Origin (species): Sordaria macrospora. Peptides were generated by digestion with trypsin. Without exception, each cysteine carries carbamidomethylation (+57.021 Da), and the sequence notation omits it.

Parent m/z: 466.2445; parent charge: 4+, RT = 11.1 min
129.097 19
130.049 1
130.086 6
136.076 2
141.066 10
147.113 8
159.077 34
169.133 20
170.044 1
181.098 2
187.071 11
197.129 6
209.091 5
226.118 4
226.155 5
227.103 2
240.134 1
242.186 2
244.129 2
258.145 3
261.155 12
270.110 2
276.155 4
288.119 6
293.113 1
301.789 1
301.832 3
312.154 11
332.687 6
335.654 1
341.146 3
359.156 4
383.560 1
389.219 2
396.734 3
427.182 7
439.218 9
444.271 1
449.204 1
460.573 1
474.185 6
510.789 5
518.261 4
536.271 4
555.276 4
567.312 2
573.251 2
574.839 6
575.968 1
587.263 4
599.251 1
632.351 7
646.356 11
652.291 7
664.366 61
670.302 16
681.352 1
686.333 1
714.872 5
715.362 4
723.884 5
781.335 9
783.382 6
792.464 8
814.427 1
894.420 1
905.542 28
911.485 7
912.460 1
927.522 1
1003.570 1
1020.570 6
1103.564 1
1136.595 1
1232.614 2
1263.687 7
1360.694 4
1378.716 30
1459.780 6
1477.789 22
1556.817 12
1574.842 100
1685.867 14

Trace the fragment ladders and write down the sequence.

The precursor at m/z 466.2445, charge 4+, has a neutral mass of 1860.949 Da.

The y ladder begins at 19.018 (water plus a proton) and is read from the C-terminus:
y1 147.113: +128.095 = K
y2 276.155: +129.042 = E
y3 439.218: +163.063 = Y
y4 567.312: +128.094 = K
y5 664.366: +97.054 = P
y6 792.464: +128.098 = K
y7 905.542: +113.078 = L/I
y8 1020.570: +115.028 = D
y10 1263.687: +243.117 = a gap consistent with D + K, or G + W, or R + S
y11 1378.716: +115.029 = D
y12 1477.789: +99.073 = V
y13 1574.842: +97.053 = P
How far from the last y ion to MH+? 287.11 = a gap consistent with T + W

b ions, from the N-terminus, starting at a proton (1.007):
b2 159.077: +158.070 = a gap consistent with A + S, or G + T
b3 288.119: +129.042 = E

So far the sequence reads <158.070>EPVD<243.117>DLKPKYEK, with masses in place of the unread parts. L stands for leucine or isoleucine, which have the same mass.

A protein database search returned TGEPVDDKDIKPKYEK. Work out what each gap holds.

TG accounts for the 158.070 gap (calc. 158.069).
DK accounts for the 243.117 gap (calc. 243.122).
Calculated mass 1860.947 Da; observed 1860.949 Da.

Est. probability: 0.99
Annotation:
y1 +K 147.113
y2 +E 276.155
y3 +Y 439.218
y4 +K 567.312
y5 +P 664.366
y5++ 332.687
y6 +K 792.464
y6++ 396.734
y7 +I 905.542
y8 +D 1020.570
y8++ 510.789
y9++ +K 574.839
y9+++ 383.560
y10 +D 1263.687
y10++ 632.351
y11 +D 1378.716
y12 +V 1477.789
y13 +P 1574.842
b2 +TG 159.077
b3 +E 288.119
y1-NH3 130.086
y2-H2O 258.145
y5-H2O 646.356
y7-H2O++ 444.271
y11-NH3++ 681.352
y12-H2O 1459.780
y13-H2O 1556.817
y14-H2O 1685.867
b2-H2O 141.066
b3-H2O 270.110
internal PV-CO 169.133
internal GE 187.071
internal PV 197.129
internal EP-H2O 209.091
internal KP 226.155
internal EP 227.103
internal IK 242.186
internal DK 244.129
internal YE 293.113
internal PVD 312.154
internal DDK 359.156
internal PKY 389.219
internal PVDD 427.182
internal DDKD 474.185
internal PKYE 518.261
internal PVDDK 555.276
internal PVDDKD 670.302
imm Y 136.076